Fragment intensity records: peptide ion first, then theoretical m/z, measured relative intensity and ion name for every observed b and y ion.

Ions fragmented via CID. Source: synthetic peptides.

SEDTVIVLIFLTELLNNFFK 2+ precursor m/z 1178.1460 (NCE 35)
332.1089: 0.5 b3
433.1565: 1.6 b4
441.2496: 15.4 y3
532.2249: 3.0 b5
555.2925: 26.3 y4
619.8426: 1.4 y10++
645.3090: 4.0 b6
669.3355: 100.0 y5
693.3768: 2.8 y11++
744.3774: 9.8 b7
782.4196: 58.1 y6
806.4609: 1.8 y13++
857.4615: 23.0 b8
895.5036: 46.1 y7
912.5371: 2.1 y15++
970.5455: 31.4 b9
1012.5952: 5.0 y17++
1024.5463: 49.5 y8
1117.6140: 36.2 b10
1125.5939: 60.6 y9
1134.6299: 32.2 y19++
1230.6980: 26.0 b11
1238.6780: 28.1 y10
1331.7457: 20.5 b12
1385.7463: 54.8 y11
1460.7883: 12.2 b13
1498.8304: 16.2 y12
1573.8723: 34.5 b14
1611.9146: 12.2 y13
1686.9564: 35.9 b15
1710.9829: 4.6 y14
1800.9994: 9.8 b16
1824.0670: 3.9 y15
1915.0422: 5.2 b17
1923.1354: 0.4 y16

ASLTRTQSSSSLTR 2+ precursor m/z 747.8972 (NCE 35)
272.1605: 1.6 b3
276.1666: 4.3 y2
369.1931: 2.1 y7++
373.2082: 6.7 b4
379.7114: 0.7 b7++
389.2507: 7.5 y3
423.2274: 2.0 b8++
433.2223: 1.5 y8++
466.7434: 3.7 b9++
476.2827: 11.8 y4
483.7462: 2.8 y9++
510.2594: 3.3 b10++
529.3093: 27.5 b5
553.7755: 6.1 b11++
561.7968: 7.3 y10++
563.3148: 17.4 y5
610.3175: 1.4 b12++
612.3206: 8.7 y11++
630.3569: 8.3 b6
650.3468: 18.8 y6
660.8413: 10.7 b13++
668.8626: 10.2 y12++
712.3786: 9.6 y13++
737.3788: 44.1 y7
758.4155: 13.7 b7
845.4476: 11.7 b8
865.4374: 40.4 y8
932.4796: 12.0 b9
966.4850: 100.0 y9
1019.5116: 12.5 b10
1106.5437: 24.0 b11
1122.5862: 0.1 y10
1219.6277: 32.2 b12
1223.6339: 1.3 y11
1320.6754: 32.4 b13

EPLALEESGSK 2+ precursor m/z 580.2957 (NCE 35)
227.1026: 0.2 b2
234.1448: 1.0 y2
254.1241: 0.1 y5++
291.1663: 4.1 y3
340.1867: 0.3 b3
375.1874: 1.1 y7++
378.1983: 10.3 y4
410.7060: 0.4 y8++
411.2238: 1.0 b4
467.2480: 23.1 y9++
507.2409: 33.7 y5
524.3079: 1.1 b5
636.2835: 100.0 y6
653.3505: 0.4 b6
749.3676: 61.2 y7
782.3931: 0.4 b7
820.4047: 19.4 y8
869.4251: 0.2 b8
926.4465: 0.1 b9
933.4888: 3.3 y9
1013.4786: 1.0 b10
1030.5415: 0.1 y10

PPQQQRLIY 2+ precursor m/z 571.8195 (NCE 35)
182.0812: 3.8 y1
195.1128: 2.5 b2
282.6788: 0.1 y4++
295.1652: 4.0 y2
323.1714: 4.5 b3
346.7081: 0.5 y5++
368.1985: 32.5 b6++
408.2493: 1.3 y3
410.7374: 20.4 y6++
424.7405: 54.4 b7++
451.2299: 4.9 b4
474.7667: 2.8 y7++
481.2825: 100.0 b8++
523.2931: 83.8 y8++
564.3504: 6.0 y4
579.2885: 1.8 b5
692.4090: 11.7 y5
735.3896: 3.3 b6
820.4676: 23.4 y6
848.4737: 3.9 b7
948.5261: 15.5 y7
961.5578: 3.1 b8
1045.5789: 24.3 y8

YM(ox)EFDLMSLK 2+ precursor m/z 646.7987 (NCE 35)
260.1969: 1.8 y2
296.1804: 0.2 y5++
311.1060: 18.2 b2
347.2289: 10.8 y3
427.2280: 0.2 y7++
440.1486: 10.3 b3
478.2694: 8.9 y4
565.2670: 17.4 y9++
587.2170: 5.0 b4
591.3535: 11.8 y5
702.2440: 6.5 b5
706.3804: 14.3 y6
815.3280: 4.0 b6
853.4488: 27.7 y7
946.3685: 6.5 b7
982.4914: 100.0 y8
1033.4005: 1.7 b8
1129.5269: 4.4 y9
1146.4846: 2.2 b9

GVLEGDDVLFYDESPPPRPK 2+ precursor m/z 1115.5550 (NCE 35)
399.2238: 5.2 b4
400.2667: 1.8 y3
456.2453: 1.7 b5
497.3195: 6.2 y4
571.2722: 3.8 b6
593.2986: 1.7 y10++
594.3722: 18.6 y5
686.2991: 8.3 b7
691.4250: 100.0 y6
723.3748: 1.5 y12++
772.9090: 4.8 y13++
778.4570: 43.8 y7
785.3676: 14.5 b8
830.4225: 39.2 y14++
898.4517: 10.6 b9
907.4996: 84.2 y8
980.9680: 3.5 y17++
1022.5266: 41.7 y9
1042.5022: 5.3 b19++
1045.5200: 16.6 b10
1185.5898: 43.3 y10
1208.5834: 8.4 b11
1323.6104: 13.0 b12
1332.6583: 49.0 y11
1445.7423: 29.0 y12
1452.6530: 3.9 b13
1539.6849: 10.2 b14
1544.8108: 14.9 y13
1636.7377: 1.1 b15
1659.8376: 4.1 y14
1774.8646: 0.3 y15
1831.8861: 1.0 y16
1960.9287: 0.5 y17
1986.9443: 0.6 b18

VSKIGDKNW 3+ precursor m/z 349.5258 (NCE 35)
158.1050: 0.1 b3++
187.1077: 1.1 b2
205.0972: 1.3 y1
214.6470: 0.1 b4++
224.1212: 0.1 y3++
243.1577: 0.1 b5++
281.6346: 0.2 y4++
300.6712: 0.4 b6++
310.1454: 0.3 y5++
315.2027: 0.1 b3
319.1401: 0.3 y2
364.7187: 0.3 b7++
366.6874: 0.2 y6++
421.7402: 1.6 b8++
428.2867: 0.2 b4
430.7349: 10.9 y7++
447.2350: 0.5 y3
474.2509: 100.0 y8++
485.3082: 0.1 b5
562.2620: 0.3 y4
600.3351: 0.1 b6
619.2834: 1.0 y5
728.4301: 0.2 b7
732.3675: 1.4 y6